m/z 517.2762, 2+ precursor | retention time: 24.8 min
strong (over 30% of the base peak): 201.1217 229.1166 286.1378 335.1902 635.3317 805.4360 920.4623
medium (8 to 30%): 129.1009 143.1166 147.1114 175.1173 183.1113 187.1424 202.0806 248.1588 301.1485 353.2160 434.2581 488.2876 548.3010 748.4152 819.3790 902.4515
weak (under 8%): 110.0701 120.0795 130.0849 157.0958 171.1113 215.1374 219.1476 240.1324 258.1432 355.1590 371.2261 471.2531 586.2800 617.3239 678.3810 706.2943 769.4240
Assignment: IDGISNVSTK (confidence 99%)
Precursor error: -7.0 ppm | Matched intensity: 78% | Bond coverage: 9 of 9 | Protein's organism: Flavobacterium johnsoniae | Observed mass: 1032.538 Da | Order not fixed by the main ion series: none
Labelled peaks: y1 147.1114; y2 248.1588; y3 335.1902; y4 434.2581; y5 548.3010; y6 635.3317; y7 748.4152; y8 805.4360; y9 920.4623; b2 229.1166; b3 286.1378; y1-H2O 129.1009; y1-NH3 130.0849; y6-H2O 617.3239; y9-H2O 902.4515; a2 201.1217; a3 258.1432; int GI-CO 143.1166; int GI 171.1113; int SN 202.0806; int SNV 301.1485

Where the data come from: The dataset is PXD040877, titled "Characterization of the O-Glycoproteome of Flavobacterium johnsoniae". Organism(s): Flavobacterium johnsoniae UW101. Sample details: strain: UW101; material: soluble fraction; extract: SDS-PAGE gel bands, trypsin digest. Protease for the digest: trypsin. Mass spectrometer used: Orbitrap Fusion Lumos.